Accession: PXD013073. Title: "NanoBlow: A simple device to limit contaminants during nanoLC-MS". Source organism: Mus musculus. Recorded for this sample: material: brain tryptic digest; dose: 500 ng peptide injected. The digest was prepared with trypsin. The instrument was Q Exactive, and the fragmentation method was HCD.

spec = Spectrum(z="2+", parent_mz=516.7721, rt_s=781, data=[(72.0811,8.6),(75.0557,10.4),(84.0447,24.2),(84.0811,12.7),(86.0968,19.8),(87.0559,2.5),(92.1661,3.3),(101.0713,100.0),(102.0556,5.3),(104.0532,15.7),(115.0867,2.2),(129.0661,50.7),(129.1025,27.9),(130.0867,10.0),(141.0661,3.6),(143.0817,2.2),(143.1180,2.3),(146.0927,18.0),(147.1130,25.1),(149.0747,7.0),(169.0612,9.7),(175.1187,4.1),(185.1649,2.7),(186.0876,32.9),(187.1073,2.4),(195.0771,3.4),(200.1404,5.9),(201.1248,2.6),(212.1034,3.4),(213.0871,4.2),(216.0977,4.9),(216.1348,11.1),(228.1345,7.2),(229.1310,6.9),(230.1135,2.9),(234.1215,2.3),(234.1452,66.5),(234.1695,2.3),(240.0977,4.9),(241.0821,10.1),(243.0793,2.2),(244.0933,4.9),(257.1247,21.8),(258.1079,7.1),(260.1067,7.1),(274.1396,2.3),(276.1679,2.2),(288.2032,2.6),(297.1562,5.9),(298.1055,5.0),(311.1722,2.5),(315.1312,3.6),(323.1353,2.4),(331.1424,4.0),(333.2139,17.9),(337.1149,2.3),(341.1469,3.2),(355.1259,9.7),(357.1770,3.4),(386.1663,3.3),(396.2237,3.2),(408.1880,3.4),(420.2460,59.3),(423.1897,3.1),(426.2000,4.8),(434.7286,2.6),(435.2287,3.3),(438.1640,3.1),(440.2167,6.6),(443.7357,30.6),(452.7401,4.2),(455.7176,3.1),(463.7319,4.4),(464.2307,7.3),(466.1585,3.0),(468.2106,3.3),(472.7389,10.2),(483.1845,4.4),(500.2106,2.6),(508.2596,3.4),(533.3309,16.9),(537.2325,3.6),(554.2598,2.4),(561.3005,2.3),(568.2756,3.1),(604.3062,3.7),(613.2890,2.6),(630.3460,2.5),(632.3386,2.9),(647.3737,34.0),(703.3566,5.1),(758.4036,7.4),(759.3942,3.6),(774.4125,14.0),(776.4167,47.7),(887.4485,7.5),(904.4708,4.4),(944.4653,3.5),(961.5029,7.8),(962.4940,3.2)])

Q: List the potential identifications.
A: AGQENISVSK
Confidence: 0.99

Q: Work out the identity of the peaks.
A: y1 (147.11), y2 (234.15), y3 (333.21), y4 (420.25), y5 (533.33), y6 (647.37), y7 (776.42), y8 (904.47), y8++ (452.74), y9 (961.50), b2 (129.07), b3 (257.12), b4 (386.17), b5 (500.21), b6 (613.29), y1-H2O (129.10), y1-NH3 (130.09), y2-H2O (216.13), y6-NH3 (630.35), y7-H2O (758.40), y7-NH3 (759.39), y8-NH3 (887.45), y8-H2O++ (443.74), y9-NH3 (944.47), y9-NH3++ (472.74), b3-NH3 (240.10), b5-NH3 (483.18), a2 (101.07), a3 (229.13), precursor-NH3++ (508.26), int(GQ) (186.09), int(SV) (187.11), int(NI-CO) (200.14), int(IS) (201.12), int(EN-CO) (216.10), int(NI) (228.13), int(QE-CO) (230.11), int(EN) (244.09), int(QE) (258.11), int(SVS) (274.14), int(GQE) (315.13), int(ENI) (357.18), imm(V) (72.08), imm(E-H2O) (84.04), imm(K-NH3) (84.08), imm(L/I) (86.10), imm(N) (87.06), imm(E) (102.06)

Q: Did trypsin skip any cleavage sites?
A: Zero.

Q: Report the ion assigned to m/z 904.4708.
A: The peak at m/z 904.4708 is assigned to y8, which represents the last 8 residues (QENISVSK), charge 1+.

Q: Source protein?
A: Sodium/potassium-transporting ATPase subunit alpha-2 (Atp1a2, Q6PIE5), residues 433 to 442.